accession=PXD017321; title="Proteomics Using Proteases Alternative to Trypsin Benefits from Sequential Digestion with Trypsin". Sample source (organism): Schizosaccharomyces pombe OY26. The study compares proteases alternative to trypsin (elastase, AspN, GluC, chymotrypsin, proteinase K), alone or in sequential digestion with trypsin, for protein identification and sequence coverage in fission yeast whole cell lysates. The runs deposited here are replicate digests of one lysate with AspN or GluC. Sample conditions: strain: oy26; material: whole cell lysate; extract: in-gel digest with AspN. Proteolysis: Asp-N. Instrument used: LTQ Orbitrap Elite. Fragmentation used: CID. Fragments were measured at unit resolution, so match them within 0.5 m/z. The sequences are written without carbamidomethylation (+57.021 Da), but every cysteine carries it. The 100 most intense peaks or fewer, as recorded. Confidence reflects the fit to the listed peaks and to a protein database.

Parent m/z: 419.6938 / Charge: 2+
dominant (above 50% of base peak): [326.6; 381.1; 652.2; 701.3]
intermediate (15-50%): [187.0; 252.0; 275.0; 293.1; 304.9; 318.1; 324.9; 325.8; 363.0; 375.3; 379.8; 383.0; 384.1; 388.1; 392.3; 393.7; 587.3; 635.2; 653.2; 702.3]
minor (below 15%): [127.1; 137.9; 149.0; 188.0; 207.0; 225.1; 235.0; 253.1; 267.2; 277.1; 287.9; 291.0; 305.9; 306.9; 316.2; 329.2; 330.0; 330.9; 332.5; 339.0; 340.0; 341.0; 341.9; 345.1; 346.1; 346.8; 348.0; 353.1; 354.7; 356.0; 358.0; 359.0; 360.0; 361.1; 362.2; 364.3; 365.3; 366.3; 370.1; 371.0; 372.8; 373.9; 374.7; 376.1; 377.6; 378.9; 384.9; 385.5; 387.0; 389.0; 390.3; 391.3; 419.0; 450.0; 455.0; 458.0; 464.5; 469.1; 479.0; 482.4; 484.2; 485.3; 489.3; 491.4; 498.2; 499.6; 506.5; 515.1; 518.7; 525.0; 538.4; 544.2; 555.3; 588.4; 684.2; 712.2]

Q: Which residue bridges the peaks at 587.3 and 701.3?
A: The interval measures 114.0 and matches asparagine (N), residue mass 114.0.

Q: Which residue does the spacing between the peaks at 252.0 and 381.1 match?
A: The spacing comes out at 129.1. That corresponds to glutamate (E), residue mass 129.0.

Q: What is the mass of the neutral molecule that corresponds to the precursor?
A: First m/z − 1.00728, then × 2: 837.373 Da.

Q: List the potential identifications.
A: HNERDPA [near certain, 99%]

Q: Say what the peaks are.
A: {"187.0": "y2", "235.0": "b2-NH3", "252.0": "b2", "326.6": "b5²⁺", "353.1": "a3", "363.0": "b3-H2O", "381.1": "b3", "458.0": "y4", "587.3": "y5", "588.4": "y5 13C", "635.2": "b5-NH3", "652.2": "b5", "653.2": "b5 13C", "684.2": "y6-NH3", "701.3": "y6", "702.3": "y6 13C"}

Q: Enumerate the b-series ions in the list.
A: b2, b3 and b5.

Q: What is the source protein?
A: Glyceraldehyde-3-phosphate dehydrogenase 2 (gpd3, O43026), residues 77 to 83; it is shared, with other genes numbering 1.